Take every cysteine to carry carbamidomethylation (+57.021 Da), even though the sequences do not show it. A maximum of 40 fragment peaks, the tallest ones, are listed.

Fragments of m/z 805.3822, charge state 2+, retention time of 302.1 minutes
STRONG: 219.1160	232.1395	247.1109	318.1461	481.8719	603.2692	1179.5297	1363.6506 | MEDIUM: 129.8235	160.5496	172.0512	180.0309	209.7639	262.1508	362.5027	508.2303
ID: M[+15.9949]VALTEETQEVGMR 60% / something else 40%
Measured neutral mass: 1608.750 Da
Labelled peaks:
- y10, 1179.5297
- y12, 1363.6506
- b2, 247.1109
- b3, 318.1461
- a2, 219.1160

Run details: organism=Trichoplax sp. H2. Sample conditions: material: whole animals. Proteins were digested with trypsin. Spectra from Q Exactive, fragmentation method HCD.